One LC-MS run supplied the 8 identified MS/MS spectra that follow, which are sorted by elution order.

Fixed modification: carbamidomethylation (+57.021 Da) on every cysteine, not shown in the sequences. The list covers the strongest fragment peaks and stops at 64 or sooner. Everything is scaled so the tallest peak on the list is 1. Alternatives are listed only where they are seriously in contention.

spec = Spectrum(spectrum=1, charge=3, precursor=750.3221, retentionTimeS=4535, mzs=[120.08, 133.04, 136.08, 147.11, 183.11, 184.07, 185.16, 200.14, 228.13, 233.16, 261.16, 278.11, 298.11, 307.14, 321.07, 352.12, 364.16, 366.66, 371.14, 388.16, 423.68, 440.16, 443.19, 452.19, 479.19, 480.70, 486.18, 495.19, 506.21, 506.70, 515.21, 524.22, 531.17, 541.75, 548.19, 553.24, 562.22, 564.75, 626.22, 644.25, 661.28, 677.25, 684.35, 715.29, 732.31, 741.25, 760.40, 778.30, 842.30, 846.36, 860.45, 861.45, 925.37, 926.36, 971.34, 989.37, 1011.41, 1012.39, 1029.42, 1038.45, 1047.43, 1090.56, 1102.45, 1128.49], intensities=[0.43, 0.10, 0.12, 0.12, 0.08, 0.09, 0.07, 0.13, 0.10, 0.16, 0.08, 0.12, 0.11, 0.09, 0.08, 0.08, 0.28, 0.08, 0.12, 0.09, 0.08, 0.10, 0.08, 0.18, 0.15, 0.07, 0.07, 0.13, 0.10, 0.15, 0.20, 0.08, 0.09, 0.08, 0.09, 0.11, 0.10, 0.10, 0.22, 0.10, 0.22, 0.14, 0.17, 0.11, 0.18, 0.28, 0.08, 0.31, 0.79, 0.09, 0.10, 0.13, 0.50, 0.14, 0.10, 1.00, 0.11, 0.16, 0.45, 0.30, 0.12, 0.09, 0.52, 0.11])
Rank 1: QVCCIANGGSVLFTDM(+15.99)DGCK at M+1 (confident, 99%)
Bond coverage: 16 of 19
What each peak is: {"y(8)": 989.37, "y(7)": 842.30, "y(9)": 1102.45, "y(8)-CH4SO": 925.37, "b(10)-H2O": 1029.42, "immonium F": 120.08, "y(7)-CH4SO": 778.30, "y(9)-CH4SO": 1038.45, "y(6)": 741.25, "y(3)": 364.16, "y(5)": 626.22, "b(5)": 661.28, "b(6)": 732.31, "int LF-CO": 233.16, "y(4)": 479.19, "y(6)-CH4SO": 677.25, "a(2)": 200.14, "y(8) 2+": 495.19, "b(10)": 1047.43, "y(6) 2+": 371.14, "y(1)": 147.11, "b(11)-H2O": 1128.49, "b(6)-NH3": 715.29, "b(2)": 228.13, "y(8)-H2O": 971.34, "immonium C(cam)": 133.04, "b(5)-NH3": 644.25, "y(2)": 307.14, "b(7)": 846.36, "b(4)-NH3": 531.17, "b(3)": 388.16, "b(4)": 548.19, "int LF": 261.16, "int CC": 321.07, "y(8)-H2O 2+": 486.18}

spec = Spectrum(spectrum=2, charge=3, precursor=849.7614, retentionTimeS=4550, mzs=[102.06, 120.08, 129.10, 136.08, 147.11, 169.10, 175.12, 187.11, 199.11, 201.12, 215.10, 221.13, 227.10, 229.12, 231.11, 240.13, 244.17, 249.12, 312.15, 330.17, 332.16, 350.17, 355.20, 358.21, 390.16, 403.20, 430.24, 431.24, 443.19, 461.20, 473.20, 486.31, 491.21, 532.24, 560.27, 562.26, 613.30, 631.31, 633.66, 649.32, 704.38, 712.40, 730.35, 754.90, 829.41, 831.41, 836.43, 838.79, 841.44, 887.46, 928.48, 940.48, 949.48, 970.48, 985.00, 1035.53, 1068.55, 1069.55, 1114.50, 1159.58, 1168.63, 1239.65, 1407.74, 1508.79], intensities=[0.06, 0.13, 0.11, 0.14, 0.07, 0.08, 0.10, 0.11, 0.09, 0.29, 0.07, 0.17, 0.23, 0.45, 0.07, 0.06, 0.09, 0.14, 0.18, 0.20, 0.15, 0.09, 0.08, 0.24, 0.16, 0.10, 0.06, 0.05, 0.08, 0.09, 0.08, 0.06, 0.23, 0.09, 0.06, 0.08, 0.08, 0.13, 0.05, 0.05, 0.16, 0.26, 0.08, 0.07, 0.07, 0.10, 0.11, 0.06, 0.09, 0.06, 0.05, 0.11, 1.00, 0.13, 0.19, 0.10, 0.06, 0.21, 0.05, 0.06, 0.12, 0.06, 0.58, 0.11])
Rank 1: VETFTAPEYTPAAVVEEPEKPNK at M+1 (confident, 99%)
Bond coverage: 17 of 22
What each peak is: {"y(17) 2+": 949.48, "y(13)": 1407.74, "b(2)": 229.12, "a(2)": 201.12, "y(6)": 712.40, "y(3)": 358.21, "int PE": 227.10, "int PEYT": 491.21, "y(9)": 1069.55, "b(3)": 330.17, "y(18) 2+": 985.00, "b(3)-H2O": 312.15, "int TF-CO": 221.13, "y(13) 2+": 704.38, "int PEY": 390.16, "int TFT-H2O": 332.16, "immonium Y": 136.08, "int TF": 249.12, "immonium F": 120.08, "b(6)-H2O": 631.31, "y(8)": 970.48, "y(10)": 1168.63, "y(15) 2+": 836.43, "y(17)-H2O 2+": 940.48, "y(1)-H2O": 129.10, "y(14)": 1508.79, "y(19) 2+": 1035.53, "int TP": 199.11, "int APEY": 461.20, "int TFT": 350.17, "y(7)": 841.44, "int AP": 169.10, "int PEK": 355.20, "int TF-H2O": 231.11, "y(14) 2+": 754.90, "y(1)": 147.11, "y(4)": 486.31, "immonium E": 102.06, "y(11)": 1239.65, "b(5)-H2O": 560.27, "y(21) 2+": 1159.58, "int PAA": 240.13, "b(6)": 649.32}

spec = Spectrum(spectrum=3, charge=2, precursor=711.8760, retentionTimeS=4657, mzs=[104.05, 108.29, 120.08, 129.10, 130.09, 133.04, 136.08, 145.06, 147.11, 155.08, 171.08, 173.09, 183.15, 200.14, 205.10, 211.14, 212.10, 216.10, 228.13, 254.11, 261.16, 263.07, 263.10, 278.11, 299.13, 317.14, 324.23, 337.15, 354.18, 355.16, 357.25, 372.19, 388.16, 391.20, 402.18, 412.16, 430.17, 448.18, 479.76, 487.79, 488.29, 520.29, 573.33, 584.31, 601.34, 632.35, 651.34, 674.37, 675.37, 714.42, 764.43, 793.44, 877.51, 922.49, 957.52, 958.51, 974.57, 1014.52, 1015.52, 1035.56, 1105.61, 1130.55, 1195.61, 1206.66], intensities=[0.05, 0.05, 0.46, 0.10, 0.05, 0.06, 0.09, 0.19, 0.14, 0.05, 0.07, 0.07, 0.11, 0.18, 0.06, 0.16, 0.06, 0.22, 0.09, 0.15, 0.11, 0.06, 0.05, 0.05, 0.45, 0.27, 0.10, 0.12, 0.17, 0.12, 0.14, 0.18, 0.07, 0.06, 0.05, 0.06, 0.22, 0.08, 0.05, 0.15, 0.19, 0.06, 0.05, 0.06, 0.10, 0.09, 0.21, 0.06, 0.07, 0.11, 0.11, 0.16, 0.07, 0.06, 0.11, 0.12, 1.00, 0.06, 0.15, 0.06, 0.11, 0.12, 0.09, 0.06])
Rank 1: SGATMPLIYNINK at M+1 (confident, 99%)
Bond coverage: 10 of 12
What each peak is: {"y(8)": 974.57, "b(4)-H2O": 299.13, "b(4)": 317.14, "b(5)-H2O": 430.17, "b(3)": 216.10, "y(5)": 651.34, "b(2)": 145.06, "y(4)": 488.29, "int NI-CO": 200.14, "int PL": 211.14, "y(8) 2+": 487.79, "y(1)": 147.11, "y(6)": 764.43, "int PL-CO": 183.15, "y(2)": 261.16, "int PLIYNI": 714.42, "y(9)": 1105.61, "y(1)-H2O": 129.10, "int PLIYN": 601.34, "int PLI": 324.23, "immonium Y": 136.08, "int NI": 228.13, "b(5)": 448.18, "int AT": 173.09, "y(7)": 877.51, "y(10)": 1206.66, "int IYN": 391.20, "y(1)-NH3": 130.09, "immonium M": 104.05, "int AT-H2O": 155.08, "int YN": 278.11}

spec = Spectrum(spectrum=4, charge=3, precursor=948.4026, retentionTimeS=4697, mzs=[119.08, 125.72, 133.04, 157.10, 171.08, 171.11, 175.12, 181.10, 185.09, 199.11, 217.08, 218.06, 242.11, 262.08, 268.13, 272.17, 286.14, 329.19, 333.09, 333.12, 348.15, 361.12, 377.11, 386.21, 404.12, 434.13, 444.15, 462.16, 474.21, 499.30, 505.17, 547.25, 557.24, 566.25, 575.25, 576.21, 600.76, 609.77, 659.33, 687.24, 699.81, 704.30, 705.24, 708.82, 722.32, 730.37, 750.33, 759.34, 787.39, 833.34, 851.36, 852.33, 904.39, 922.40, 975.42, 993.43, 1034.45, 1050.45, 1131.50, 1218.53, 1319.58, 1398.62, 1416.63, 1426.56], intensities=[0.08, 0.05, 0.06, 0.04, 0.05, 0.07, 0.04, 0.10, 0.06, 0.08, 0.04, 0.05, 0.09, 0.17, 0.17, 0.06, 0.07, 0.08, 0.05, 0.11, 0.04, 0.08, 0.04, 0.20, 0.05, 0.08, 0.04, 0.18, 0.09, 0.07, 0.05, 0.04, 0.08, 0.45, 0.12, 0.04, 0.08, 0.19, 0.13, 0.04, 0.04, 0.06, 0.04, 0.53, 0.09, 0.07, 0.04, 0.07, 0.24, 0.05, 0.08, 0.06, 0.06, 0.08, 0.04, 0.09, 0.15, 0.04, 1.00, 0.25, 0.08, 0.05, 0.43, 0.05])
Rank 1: TCAELFEAAGCDTPTSPSCGACLGGPR at M+1 (confident, 99%)
Bond coverage: 23 of 26
What each peak is: {"y(11)": 1131.50, "y(14) 2+": 708.82, "y(11) 2+": 566.25, "y(14)": 1416.63, "y(12)": 1218.53, "y(8)": 787.39, "y(4)": 386.21, "y(12) 2+": 609.77, "b(4)": 462.16, "b(2)": 262.08, "int PTS-H2O": 268.13, "y(10)": 1034.45, "y(6)": 659.33, "b(5)": 575.25, "b(3)": 333.12, "int TP-H2O": 181.10, "b(6)": 722.32, "b(9)": 993.43, "int CAE": 361.12, "b(8)": 922.40, "int TP": 199.11, "y(3)": 329.19, "y(12)-H2O 2+": 600.76, "b(5)-H2O": 557.24, "y(13)": 1319.58, "b(7)": 851.36, "y(7)": 730.37, "y(15) 2+": 759.34, "y(5)": 499.30, "int PTS": 286.14, "int LG": 171.11, "b(6)-H2O": 704.30, "b(8)-H2O": 904.39, "immonium C(cam)": 133.04, "y(2)": 272.17, "int SP": 185.09, "y(14)-H2O": 1398.62, "b(7)-H2O": 833.34, "b(13)": 1426.56, "int GC": 218.06, "int AGCD": 404.12, "int GCD": 333.09, "b(9)-H2O": 975.42, "b(4)-H2O": 444.15, "int CDT": 377.11, "y(15)-H2O 2+": 750.33, "a(5)": 547.25, "y(14)-H2O 2+": 699.81, "int SP-CO": 157.10, "b(10)": 1050.45, "int DT": 217.08, "int FEA": 348.15, "y(1)": 175.12}

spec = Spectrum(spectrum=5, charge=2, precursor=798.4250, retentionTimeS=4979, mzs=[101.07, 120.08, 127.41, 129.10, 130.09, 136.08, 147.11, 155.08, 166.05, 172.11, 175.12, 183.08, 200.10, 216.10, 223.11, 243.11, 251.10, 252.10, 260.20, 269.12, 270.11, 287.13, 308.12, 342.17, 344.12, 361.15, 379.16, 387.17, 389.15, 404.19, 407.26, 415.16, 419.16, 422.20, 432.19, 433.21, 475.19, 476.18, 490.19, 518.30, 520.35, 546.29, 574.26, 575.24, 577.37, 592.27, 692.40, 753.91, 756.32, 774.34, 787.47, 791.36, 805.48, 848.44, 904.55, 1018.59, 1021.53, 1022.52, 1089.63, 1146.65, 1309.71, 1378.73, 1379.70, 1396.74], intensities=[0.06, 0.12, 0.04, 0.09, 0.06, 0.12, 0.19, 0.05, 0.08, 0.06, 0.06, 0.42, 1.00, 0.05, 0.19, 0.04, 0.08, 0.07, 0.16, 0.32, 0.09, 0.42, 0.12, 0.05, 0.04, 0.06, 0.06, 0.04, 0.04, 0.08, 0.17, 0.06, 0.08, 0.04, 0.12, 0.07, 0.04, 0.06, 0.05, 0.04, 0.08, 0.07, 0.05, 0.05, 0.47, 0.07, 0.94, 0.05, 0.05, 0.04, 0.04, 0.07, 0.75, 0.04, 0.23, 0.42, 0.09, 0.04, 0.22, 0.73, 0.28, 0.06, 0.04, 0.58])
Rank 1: AQSYGANVIN(+0.98)GLFLK (confident, 99%)
Precursor mass error: -0.0 ppm
Bond coverage: 13 of 14
What each peak is: {"b(2)": 200.10, "y(6)": 692.40, "y(7)": 805.48, "y(11)": 1146.65, "y(13)": 1396.74, "y(5)": 577.37, "y(9)": 1018.59, "b(2)-NH3": 183.08, "b(3)": 287.13, "b(3)-H2O": 269.12, "y(12)": 1309.71, "y(8)": 904.55, "y(10)": 1089.63, "y(1)": 147.11, "int SY-CO": 223.11, "y(3)": 407.26, "y(2)": 260.20, "immonium F": 120.08, "immonium Y": 136.08, "b(4)-H2O": 432.19, "int SYG": 308.12, "y(1)-H2O": 129.10, "b(3)-NH3": 270.11, "int SY": 251.10, "y(4)": 520.35, "int N(+0.98)GLF": 433.21, "b(8)": 791.36, "y(1)-NH3": 130.09, "int QSY": 379.16, "int QSY-H2O": 361.15, "y(13)-H2O": 1378.73, "immonium Q": 101.07, "a(2)": 172.11, "int GANV": 342.17, "y(14)-H2O 2+": 753.91, "int QS": 216.10, "b(5)-NH3": 490.19, "b(8)-NH3": 774.34, "int GAN": 243.11}

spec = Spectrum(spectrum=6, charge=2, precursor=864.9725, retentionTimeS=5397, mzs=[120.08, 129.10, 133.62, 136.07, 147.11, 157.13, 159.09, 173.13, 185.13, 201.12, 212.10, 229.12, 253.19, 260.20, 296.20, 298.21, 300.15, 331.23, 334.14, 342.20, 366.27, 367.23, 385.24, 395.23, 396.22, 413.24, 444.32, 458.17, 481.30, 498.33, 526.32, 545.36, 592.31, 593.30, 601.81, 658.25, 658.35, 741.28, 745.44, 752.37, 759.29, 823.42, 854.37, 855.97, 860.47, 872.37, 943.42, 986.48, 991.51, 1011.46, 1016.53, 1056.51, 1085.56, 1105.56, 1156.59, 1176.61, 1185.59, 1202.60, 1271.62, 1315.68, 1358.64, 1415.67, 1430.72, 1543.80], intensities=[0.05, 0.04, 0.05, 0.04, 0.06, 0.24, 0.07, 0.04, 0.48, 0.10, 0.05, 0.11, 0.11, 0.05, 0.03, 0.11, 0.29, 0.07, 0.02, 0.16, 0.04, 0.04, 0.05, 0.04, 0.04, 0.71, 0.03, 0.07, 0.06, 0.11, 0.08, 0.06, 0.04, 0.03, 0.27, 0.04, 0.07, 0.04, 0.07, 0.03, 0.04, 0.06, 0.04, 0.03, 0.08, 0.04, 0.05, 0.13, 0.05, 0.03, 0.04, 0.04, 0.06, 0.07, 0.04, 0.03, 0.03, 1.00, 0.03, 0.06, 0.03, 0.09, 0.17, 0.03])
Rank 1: ALIDLPNMDAETIALK at M+1 (fairly confident, 90%)
Bond coverage: 13 of 15
What each peak is: {"y(11)": 1202.60, "b(4)": 413.24, "b(2)": 185.13, "y(11) 2+": 601.81, "a(2)": 157.13, "y(13)": 1430.72, "int LID": 342.20, "a(5)": 498.33, "int ID": 229.12, "b(3)": 298.21, "int ID-CO": 201.12, "b(5)": 526.32, "y(8)": 860.47, "y(10)": 1105.56, "y(12) 2+": 658.35, "y(3)": 331.23, "int PNMD": 458.17, "y(7)": 745.44, "y(1)": 147.11, "y(12)": 1315.68, "y(5)": 545.36, "int PN": 212.10, "y(9)": 991.51, "y(2)": 260.20, "a(4)": 385.24, "b(4)-H2O": 395.23, "int PNMDAE": 658.25, "y(1)-H2O": 129.10, "y(14)": 1543.80, "y(4)": 444.32}

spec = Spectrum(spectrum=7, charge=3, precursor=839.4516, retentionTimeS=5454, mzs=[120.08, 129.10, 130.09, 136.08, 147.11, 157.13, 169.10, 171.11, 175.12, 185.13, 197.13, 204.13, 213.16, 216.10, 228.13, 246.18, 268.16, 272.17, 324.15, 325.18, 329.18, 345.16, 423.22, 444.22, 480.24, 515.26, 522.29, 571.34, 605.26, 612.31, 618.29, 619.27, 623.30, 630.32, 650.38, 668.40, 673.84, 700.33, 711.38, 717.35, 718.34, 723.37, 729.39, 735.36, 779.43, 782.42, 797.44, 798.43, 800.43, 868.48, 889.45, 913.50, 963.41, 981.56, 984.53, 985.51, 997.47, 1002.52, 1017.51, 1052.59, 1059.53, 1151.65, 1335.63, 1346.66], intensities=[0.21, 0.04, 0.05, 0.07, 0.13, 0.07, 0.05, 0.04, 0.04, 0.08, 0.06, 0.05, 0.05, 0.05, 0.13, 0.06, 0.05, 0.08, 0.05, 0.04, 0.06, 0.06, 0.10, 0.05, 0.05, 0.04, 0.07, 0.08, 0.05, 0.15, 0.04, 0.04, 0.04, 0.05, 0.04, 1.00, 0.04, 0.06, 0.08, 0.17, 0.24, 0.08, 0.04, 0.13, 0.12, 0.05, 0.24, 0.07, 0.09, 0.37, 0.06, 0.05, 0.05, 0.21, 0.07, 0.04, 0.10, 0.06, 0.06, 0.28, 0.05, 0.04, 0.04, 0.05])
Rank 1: LNTGSYVPAVGFGTVALAEPPEVVK at M+1 (confident, 99%)
Bond coverage: 14 of 24
What each peak is: {"y(6)": 668.40, "y(8)": 868.48, "y(10)": 1052.59, "b(7)-NH3": 718.34, "y(7)": 797.44, "immonium F": 120.08, "y(9)": 981.56, "b(7)-H2O": 717.35, "b(7)": 735.36, "b(2)": 228.13, "y(1)": 147.11, "y(7)-H2O": 779.43, "int PPEV": 423.22, "y(5)": 571.34, "int AL": 185.13, "y(16)-NH3 2+": 798.43, "int PPEVV": 522.29, "immonium Y": 136.08, "int AL-CO": 157.13, "b(10)": 1002.52, "int VP": 197.13, "b(3)": 329.18, "y(2)": 246.18, "b(11)": 1059.53, "int EPP": 324.15, "int VPA": 268.16, "b(14)-H2O": 1346.66, "int PA": 169.10, "int NT": 216.10, "y(1)-NH3": 130.09, "int AV": 171.11, "y(6)-H2O": 650.38, "int PAVG": 325.18, "y(1)-H2O": 129.10, "b(6)-H2O": 618.29, "y(11)": 1151.65, "b(6)-NH3": 619.27}

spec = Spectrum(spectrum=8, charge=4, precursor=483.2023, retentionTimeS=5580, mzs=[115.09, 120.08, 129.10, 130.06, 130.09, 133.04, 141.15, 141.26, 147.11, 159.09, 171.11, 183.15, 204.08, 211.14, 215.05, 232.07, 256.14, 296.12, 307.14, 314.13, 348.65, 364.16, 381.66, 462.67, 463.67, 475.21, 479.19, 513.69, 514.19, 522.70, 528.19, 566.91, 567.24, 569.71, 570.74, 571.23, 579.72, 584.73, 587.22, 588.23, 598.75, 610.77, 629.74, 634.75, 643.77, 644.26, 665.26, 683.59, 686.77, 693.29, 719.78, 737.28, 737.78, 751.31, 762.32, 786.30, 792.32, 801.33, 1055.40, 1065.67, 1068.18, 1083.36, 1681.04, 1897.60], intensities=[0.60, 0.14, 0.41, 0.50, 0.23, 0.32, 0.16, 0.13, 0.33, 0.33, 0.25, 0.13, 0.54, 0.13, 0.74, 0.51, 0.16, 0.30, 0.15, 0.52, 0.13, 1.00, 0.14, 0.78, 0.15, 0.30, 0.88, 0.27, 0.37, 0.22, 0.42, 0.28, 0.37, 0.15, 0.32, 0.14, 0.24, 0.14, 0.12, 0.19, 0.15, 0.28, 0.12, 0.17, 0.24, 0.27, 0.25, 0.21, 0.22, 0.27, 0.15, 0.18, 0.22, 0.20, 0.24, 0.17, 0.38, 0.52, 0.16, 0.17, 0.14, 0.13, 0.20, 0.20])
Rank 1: ACPTDVLEMIPWDGCK + a calcium ion in place of two protons (+37.947 Da) (site open) (fairly confident, 90%)
What each peak is: {"y(3)": 364.16, "y(4)": 479.19, "a(2)": 204.08, "y(13) 2+": 801.33, "int PTD": 314.13, "b(2)": 232.07, "y(1)-H2O": 129.10, "y(13)-H2O 2+": 792.32, "immonium W": 159.09, "y(1)": 147.11, "immonium C(cam)": 133.04, "int PTD-H2O": 296.12, "b(6)": 644.26, "y(11) 2+": 693.29, "y(5)": 665.26, "y(10) 2+": 643.77, "y(6)": 762.32, "y(1)-NH3": 130.09, "y(10)-H2O 2+": 634.75, "b(9)": 1055.40, "y(2)": 307.14, "y(6) 2+": 381.66, "y(9) 2+": 587.22}

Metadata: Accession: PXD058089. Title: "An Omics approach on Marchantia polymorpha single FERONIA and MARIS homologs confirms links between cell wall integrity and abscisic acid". The material is from Marchantia polymorpha. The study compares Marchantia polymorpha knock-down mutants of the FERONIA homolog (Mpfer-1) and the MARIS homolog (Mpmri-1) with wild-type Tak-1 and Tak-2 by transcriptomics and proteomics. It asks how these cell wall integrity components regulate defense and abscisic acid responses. The peptides result from digestion with trypsin. MS/MS on Q Exactive Plus, fragmentation by HCD.